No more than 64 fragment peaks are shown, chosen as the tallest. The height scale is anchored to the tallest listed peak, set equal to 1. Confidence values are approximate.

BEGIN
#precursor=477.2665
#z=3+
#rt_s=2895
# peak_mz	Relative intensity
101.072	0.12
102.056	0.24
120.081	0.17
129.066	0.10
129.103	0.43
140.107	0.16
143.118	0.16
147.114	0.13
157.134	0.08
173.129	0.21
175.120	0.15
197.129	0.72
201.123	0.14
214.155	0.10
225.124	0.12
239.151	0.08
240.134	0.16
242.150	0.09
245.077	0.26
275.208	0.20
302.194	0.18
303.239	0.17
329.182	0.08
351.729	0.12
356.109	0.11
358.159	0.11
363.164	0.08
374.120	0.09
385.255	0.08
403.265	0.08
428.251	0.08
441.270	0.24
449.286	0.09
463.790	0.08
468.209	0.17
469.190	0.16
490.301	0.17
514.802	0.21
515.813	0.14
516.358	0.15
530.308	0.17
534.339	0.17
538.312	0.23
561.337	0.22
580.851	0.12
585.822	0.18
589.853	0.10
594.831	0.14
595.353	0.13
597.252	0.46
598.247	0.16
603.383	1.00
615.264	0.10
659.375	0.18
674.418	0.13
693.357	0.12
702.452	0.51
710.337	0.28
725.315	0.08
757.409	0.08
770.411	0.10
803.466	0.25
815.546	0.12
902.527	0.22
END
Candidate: QLEDELVSLQKK
Confidence: 0.99
Also possible: none
Modified residues: none
Elemental formula: C62H108N16O22
Theoretical neutral mass: 1428.7824 Da
Mass error: -3.3 ppm
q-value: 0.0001
Protein match: Tropomyosin alpha-1 chain (TPM1, P09493)
Position in protein: 38-49
Protein's organism: Homo sapiens
Observed mass: 1428.778 Da
Stretches of unproven order: Q1-L2, D4-E5
Peak identities: 101.072 a1; 102.056 Imm-E; 129.103 y1-H2O; 147.114 y1; 173.129 internal SL-CO; 201.123 internal SL; 214.155 a2; 225.124 b2-NH3; 242.150 b2; 245.077 internal ED; 275.208 y2; 302.194 y5++; 329.182 internal SLQ; 351.729 y6++; 356.109 internal EDE-H2O; 358.159 internal LED; 374.120 internal EDE; 385.255 y3-H2O; 403.265 y3; 428.251 internal VSLQ; 463.790 y8-H2O++; 468.209 b4-H2O; 469.190 b4-NH3; 516.358 y4; 530.308 y9++; 585.822 y10-H2O++; 594.831 y10++; 597.252 b5-H2O; 598.247 b5-NH3; 603.383 y5; 615.264 b5; 702.452 y6; 710.337 b6-H2O; 815.546 y7

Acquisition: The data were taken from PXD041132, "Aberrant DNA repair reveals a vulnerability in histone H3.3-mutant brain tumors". The sample analysed here came from Homo sapiens. The study asks how pediatric glioma histone H3.3 mutations (K27M, G34R, G34V) affect histone modifications alongside aberrant DNA repair. U2OS cells expressing SNAP-tagged wild-type or mutant H3.3 were extracted, and histone bands were profiled for post-translational modifications by label-free LC-MS/MS, with solvent blanks included. Digested with trypsin. Mass spectrometer Q Exactive HF, fragmentation HCD.